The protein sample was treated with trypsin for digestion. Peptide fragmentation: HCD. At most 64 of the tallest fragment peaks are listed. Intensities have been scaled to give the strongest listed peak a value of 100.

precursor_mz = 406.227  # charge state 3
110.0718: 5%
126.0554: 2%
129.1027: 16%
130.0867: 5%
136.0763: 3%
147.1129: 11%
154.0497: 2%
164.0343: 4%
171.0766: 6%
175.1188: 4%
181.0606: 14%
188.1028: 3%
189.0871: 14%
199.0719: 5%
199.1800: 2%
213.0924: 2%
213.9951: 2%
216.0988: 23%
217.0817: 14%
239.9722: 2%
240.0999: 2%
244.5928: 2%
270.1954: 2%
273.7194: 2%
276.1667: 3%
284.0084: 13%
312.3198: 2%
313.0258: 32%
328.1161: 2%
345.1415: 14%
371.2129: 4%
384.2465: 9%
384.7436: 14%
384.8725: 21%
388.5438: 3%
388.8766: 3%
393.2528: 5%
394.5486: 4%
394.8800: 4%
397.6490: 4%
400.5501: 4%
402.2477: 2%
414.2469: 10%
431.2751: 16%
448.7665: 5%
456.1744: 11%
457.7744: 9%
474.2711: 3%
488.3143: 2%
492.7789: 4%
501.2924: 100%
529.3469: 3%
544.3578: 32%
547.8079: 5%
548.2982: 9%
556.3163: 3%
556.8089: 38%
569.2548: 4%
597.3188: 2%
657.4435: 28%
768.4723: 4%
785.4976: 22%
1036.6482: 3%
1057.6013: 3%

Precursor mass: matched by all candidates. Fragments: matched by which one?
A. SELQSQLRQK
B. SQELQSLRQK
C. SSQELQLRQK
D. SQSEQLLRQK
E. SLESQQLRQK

D fits best. How many b and y ions does each candidate match? 4 for A, 6 for B, 6 for C, 9 for D and 3 for E.

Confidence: 99%
Explained peaks: y1-H2O = 129.1027, y1-NH3 = 130.0867, y1 = 147.1129, a2 = 188.1028, internal SE-CO = 189.0871, b2-NH3 = 199.0719, b2 = 216.0988, internal SE = 217.0817, internal LR = 270.1954, internal QSE = 345.1415, y6-NH3 2+ = 384.7436, y6 2+ = 393.2528, prec-NH3 3+ = 400.5501, y3-NH3 = 414.2469, y3 = 431.2751, y7-H2O 2+ = 448.7665, y7 2+ = 457.7744, y8-NH3 2+ = 492.7789, y8 2+ = 501.2924, y4 = 544.3578, y9-H2O 2+ = 556.3163, y9-NH3 2+ = 556.8089, y5 = 657.4435, y6-NH3 = 768.4723, y6 = 785.4976